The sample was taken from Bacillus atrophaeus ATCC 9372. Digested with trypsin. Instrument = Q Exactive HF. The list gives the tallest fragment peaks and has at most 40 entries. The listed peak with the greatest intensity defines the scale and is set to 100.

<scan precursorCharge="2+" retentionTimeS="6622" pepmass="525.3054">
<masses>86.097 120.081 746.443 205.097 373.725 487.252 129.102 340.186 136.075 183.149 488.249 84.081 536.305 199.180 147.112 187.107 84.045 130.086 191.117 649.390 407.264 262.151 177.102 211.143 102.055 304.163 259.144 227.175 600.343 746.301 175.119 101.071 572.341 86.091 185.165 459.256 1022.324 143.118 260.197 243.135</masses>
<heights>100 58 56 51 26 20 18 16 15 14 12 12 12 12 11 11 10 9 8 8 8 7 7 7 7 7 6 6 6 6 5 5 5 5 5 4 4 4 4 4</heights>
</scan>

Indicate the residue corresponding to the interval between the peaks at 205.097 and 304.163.
Spacing 99.066 -> valine (V), residue mass 99.068.

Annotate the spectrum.
y1 +K = 147.112 | y2 +L = 260.197 | y3 +F = 407.264 | y4 +E = 536.305 | y5 +I = 649.390 | y6 +P = 746.443 | y6^2+ = 373.725 | b2 +FG = 205.097 | b3 +V = 304.163 | y1-H2O = 129.102 | y1-NH3 = 130.086 | a2 = 177.102 | internal PI-CO = 183.149 | internal PI = 211.143 | internal IE = 243.135 | internal PIE = 340.186 | internal PIEF = 487.252 | imm(E-H2O) = 84.045 | imm(K-NH3) = 84.081 | imm(L/I) = 86.097 | imm(E) = 102.055 | imm(F) = 120.081

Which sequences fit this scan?
  FGVPIEFLK [0.99]

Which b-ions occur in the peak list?
b2 and b3.

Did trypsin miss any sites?
None present.

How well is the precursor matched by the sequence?
The calculated m/z comes out at 525.3051, for an error of +0.5 ppm.